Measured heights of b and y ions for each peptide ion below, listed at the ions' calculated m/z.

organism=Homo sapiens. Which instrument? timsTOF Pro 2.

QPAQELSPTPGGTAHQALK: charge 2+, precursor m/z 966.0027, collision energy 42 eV
297.156;0.80 b3
459.293;1.00 y4
667.341;0.96 b6
979.532;0.33 y10
1080.580;0.29 y11
1177.632;0.22 y12

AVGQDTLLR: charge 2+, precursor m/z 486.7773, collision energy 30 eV
356.193;0.60 b4
401.287;0.15 y3
502.335;0.74 y4
617.362;1.00 y5
745.420;0.58 y6
802.442;0.40 y7
901.510;0.20 y8

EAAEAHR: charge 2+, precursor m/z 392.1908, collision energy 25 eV
201.087;0.15 b2
272.124;0.21 b3
312.178;0.18 y2
383.215;0.85 y3
472.204;0.08 b5
512.258;1.00 y4
583.295;0.97 y5
609.263;0.13 b6
654.332;0.37 y6

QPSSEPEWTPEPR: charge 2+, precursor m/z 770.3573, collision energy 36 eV
272.172;0.63 y2
498.267;1.00 y4
529.225;0.52 b5
599.315;0.65 y5
785.394;1.00 y6
914.437;0.28 y7
1011.489;0.22 y8

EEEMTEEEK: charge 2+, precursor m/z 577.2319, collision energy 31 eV
259.092;0.26 b2
276.155;0.20 y2
388.135;0.26 b3
405.198;0.37 y3
534.241;0.46 y4
635.288;1.00 y5
749.266;0.10 b6
766.329;0.23 y6
895.371;0.28 y7
1024.414;0.11 y8

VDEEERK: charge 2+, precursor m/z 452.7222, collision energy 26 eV
344.145;1.00 b3
432.257;0.55 y3
561.299;0.73 y4
690.342;0.69 y5
805.369;0.40 y6

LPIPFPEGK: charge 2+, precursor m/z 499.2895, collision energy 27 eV
211.144;0.17 b2
324.228;0.20 b3
421.281;0.10 b4
430.230;0.66 y4
568.349;0.12 b5
577.298;0.23 y5
674.351;1.00 y6
787.435;0.29 y7
794.445;0.04 b7
884.488;0.28 y8

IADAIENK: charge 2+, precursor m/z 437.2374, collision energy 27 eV
261.156;0.47 y2
300.155;0.37 b3
371.193;0.35 b4
390.198;0.08 y3
503.282;0.19 y4
574.320;0.38 y5
689.346;0.58 y6
760.384;1.00 y7

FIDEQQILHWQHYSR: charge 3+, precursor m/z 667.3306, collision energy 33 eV
261.160;0.28 b2
262.151;0.28 y2
376.187;0.32 b3
425.214;0.50 y3
438.709;0.33 y6++
505.229;0.12 b4
507.239;0.20 y7++
562.273;0.11 y4
563.781;0.39 y8++
620.323;0.44 y9++
633.288;0.28 b5
684.352;0.54 y10++
690.332;0.12 y5
748.381;0.31 y11++
761.346;0.07 b6
812.903;0.11 y12++
870.416;1.00 y13++
874.430;0.11 b7
876.411;0.45 y6
926.958;0.17 y14++
1013.470;0.14 y7
1124.573;0.16 b9
1126.554;0.18 y8
1239.638;0.05 y9